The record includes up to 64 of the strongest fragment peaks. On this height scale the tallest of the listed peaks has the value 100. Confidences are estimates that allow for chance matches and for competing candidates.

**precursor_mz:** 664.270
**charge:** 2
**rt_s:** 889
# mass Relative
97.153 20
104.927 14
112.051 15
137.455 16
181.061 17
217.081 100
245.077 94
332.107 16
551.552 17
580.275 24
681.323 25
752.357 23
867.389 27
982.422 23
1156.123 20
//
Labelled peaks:
m/z 217.081: a2+
m/z 245.077: b2+
m/z 332.107: int TDD
m/z 580.275: y5+
m/z 681.323: y6+
m/z 752.357: y7+
m/z 867.389: y8+
m/z 982.422: y9+
Interpretation: DETDDATGM[Oxidation]TQK [very high]
Chemical formula: C50H82N14O26S | Monoisotopic mass: 1326.5245 Da | Intensity explained: 74% | Cleavages seen: 6 of 11 | From protein: DNA-directed RNA polymerase subunit beta' (rpoC, A1B017) | Protein positions: 1044-1055 | Species: Paracoccus denitrificans | Measured neutral mass: 1326.525 Da

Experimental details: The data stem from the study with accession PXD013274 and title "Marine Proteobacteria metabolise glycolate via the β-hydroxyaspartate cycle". The sample under study is from Paracoccus denitrificans PD1222. Sample details: strain: PD1222; material: cells; time: mid-exponential phase; extract: SDS lysate, tryptic peptides (SP3). The proteins were cleaved with trypsin. MS/MS acquired on Q Exactive.